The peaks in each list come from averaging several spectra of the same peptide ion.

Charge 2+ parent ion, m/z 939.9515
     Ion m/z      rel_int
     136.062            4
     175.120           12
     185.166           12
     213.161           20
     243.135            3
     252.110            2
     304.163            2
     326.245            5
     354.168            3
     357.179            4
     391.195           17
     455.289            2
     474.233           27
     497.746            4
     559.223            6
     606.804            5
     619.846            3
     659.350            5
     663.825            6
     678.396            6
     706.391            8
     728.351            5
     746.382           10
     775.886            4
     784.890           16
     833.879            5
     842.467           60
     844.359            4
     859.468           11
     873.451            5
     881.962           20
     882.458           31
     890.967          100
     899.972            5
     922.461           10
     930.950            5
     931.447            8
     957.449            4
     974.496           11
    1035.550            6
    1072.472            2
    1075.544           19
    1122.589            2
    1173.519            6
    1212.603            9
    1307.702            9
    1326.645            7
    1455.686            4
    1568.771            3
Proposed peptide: IVLENHTDISGKT(+79.97)SER, 0.75; alternatively IVLENHTDISGKTS(+79.97)ER, 0.25
Source protein: Magnesium-transporting ATPase, P-type 1 (mgtA, P0ABB8)
Protein positions: 383-398
Taxon: Escherichia coli
Explained peaks, assuming the first:
| m/z | ion |
|---|---|
| 890.967 | prec-H3PO4^2 |
| 474.233 | y4-H3PO4 |
| 213.161 | b2 |
| 1075.544 | y10-H3PO4 |
| 391.195 | y3 |
| 784.890 | y14-H3PO4^2 |
| 175.120 | y1 |
| 185.166 | a2 |
| 974.496 | y9-H3PO4 |
| 859.468 | y8-H3PO4 |
| 746.382 | y7-H3PO4 |
| 922.461 | b8 |
| 1212.603 | y11-H3PO4 |
| 1307.702 | b12 |
| 931.447 | prec-NH3^2 |
| 706.391 | b6 |
| 1326.645 | y12-H3PO4 |
| 663.825 | y12-H3PO4^2 |
| 1173.519 | y10 |
| 678.396 | a6 |
| 1035.550 | b9 |
| 930.950 | prec-H2O^2 |
| 728.351 | y13-H3PO4^2 |
| 833.879 | y14^2 |
| 326.245 | b3 |
| 659.350 | y6-H3PO4 |
| 606.804 | y11-H3PO4^2 |
| 1455.686 | y13-H3PO4 |
| 844.359 | y7 |
| 957.449 | y8 |
| 357.179 | LEN internal |
| 243.135 | LE internal |
| 1568.771 | y14-H3PO4 |
| 304.163 | y2 |
| 252.110 | NH internal |
| 1072.472 | y9 |
| 455.289 | b4 |
| 1122.589 | b10 |

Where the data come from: In terms of species, the sample is from Escherichia coli. Ions fragmented via HCD.